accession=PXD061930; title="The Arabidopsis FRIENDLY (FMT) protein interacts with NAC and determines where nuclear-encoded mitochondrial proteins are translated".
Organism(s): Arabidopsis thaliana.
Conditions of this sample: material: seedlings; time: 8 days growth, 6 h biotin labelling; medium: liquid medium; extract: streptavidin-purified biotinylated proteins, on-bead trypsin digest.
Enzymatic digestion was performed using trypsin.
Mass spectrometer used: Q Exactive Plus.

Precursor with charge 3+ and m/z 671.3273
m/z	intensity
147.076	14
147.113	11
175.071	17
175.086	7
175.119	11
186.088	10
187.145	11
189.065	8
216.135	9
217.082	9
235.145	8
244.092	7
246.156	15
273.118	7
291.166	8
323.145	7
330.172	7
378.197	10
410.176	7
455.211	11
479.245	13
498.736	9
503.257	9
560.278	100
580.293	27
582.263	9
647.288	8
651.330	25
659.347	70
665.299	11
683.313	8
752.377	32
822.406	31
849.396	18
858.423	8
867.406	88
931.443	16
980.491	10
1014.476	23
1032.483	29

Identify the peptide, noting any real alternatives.
SSSSKPELDTIDTATTSGSK (prob. 99%)

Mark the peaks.
  147.076 a2
  147.113 y1
  175.071 b2
  216.135 y2-H2O
  217.082 internal DT
  244.092 b3-H2O
  291.166 y3
  378.197 y4
  455.211 internal PELD
  479.245 y5
  580.293 y6
  651.330 y7
  752.377 y8
  849.396 y9-H2O
  867.406 y9
  931.443 b9
  980.491 y10
  1014.476 b10-H2O
  1032.483 b10

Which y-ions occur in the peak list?
y1, y3, y4, y5, y6, y7, y8, y9 and y10.

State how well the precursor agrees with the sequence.
Calculation gives m/z 671.3271, hence an error of +0.4 ppm.

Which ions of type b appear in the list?
b2, b9 and b10.